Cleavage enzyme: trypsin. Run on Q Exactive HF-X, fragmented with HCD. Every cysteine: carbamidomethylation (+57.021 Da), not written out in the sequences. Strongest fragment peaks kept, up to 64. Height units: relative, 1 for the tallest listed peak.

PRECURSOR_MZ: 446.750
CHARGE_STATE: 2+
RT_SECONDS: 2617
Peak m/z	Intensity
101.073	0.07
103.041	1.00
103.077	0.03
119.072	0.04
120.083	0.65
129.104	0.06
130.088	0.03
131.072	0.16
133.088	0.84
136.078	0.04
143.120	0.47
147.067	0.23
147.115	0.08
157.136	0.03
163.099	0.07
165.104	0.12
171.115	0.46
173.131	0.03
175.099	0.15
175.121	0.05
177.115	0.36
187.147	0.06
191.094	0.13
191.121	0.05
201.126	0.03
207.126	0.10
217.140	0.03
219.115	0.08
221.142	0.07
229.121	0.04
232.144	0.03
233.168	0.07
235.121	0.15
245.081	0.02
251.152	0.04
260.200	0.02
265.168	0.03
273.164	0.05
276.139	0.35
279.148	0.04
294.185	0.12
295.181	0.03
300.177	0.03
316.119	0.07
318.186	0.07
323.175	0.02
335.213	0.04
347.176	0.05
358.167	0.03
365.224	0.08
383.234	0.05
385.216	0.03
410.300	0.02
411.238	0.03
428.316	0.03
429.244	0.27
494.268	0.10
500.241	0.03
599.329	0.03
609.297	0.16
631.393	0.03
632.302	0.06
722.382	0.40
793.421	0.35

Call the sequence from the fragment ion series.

The uncharged mass of the precursor at m/z 446.750 (2+) is 891.485 Da.

The y ions, taken from the C-terminus, build up from water plus a proton (19.018):
y1 147.115: +128.097 = K
y2 294.185: +147.070 = F
y3 365.224: +71.039 = A
y4 494.268: +129.044 = E
y5 609.297: +115.029 = D
y6 722.382: +113.085 = L/I
y7 793.421: +71.039 = A
Remainder from the last y ion to MH+: 99.07 = V

Assigned peptide VALDEAFK, theoretical mass 891.470 Da. The mass differences alone cannot distinguish L from I.

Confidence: 0.99
Annotation: 120.083 (immonium F) | 129.104 (y1-H2O) | 130.088 (y1-NH3) | 143.120 (a2) | 147.115 (y1) | 171.115 (b2) | 294.185 (y2) | 316.119 (DEA internal) | 358.167 (LDE internal) | 365.224 (y3) | 494.268 (y4) | 609.297 (y5) | 722.382 (y6) | 793.421 (y7)